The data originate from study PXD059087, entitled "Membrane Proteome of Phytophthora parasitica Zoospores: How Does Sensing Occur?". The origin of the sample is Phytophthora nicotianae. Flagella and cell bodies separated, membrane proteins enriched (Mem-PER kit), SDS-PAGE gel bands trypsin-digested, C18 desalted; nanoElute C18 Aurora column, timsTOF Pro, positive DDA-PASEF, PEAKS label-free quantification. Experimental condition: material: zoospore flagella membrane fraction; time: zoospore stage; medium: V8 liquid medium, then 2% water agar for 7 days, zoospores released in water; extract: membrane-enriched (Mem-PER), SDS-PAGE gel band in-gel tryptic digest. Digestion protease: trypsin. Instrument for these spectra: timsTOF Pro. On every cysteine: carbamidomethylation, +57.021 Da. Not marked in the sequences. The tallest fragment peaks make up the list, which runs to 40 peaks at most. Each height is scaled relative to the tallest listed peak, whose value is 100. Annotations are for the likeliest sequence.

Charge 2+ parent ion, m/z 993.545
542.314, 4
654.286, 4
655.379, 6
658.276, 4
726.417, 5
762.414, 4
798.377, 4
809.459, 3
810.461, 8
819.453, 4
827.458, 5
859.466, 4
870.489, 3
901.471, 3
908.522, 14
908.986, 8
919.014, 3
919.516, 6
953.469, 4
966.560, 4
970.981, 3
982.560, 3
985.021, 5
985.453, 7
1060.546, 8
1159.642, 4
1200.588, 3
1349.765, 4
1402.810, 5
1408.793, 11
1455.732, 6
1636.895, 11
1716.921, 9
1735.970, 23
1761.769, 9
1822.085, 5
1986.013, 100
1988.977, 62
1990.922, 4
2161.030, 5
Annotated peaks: 1060.546 y10, 655.379 b7, 726.417 b8 +A, 827.458 b9 +T, 762.414 b16 2+, 1636.895 b17 +I, 1735.970 b18 +V, 919.014 b19 2+ +T, 809.459 b9-H2O, 908.522 b10-H2O, 985.021 precursor-NH3 2+, 919.516 b19 2+ M+1
First choice: GGVQVTLATVGSKPNNIVTM [very likely, 90%]
Chemical formula: C85H148N24O28S; Intensity explained: 25%; Cleavages seen: 8 of 19; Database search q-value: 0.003; Neutral mass: 1985.075 Da; Order taken from the database: G1-L7, G11-N16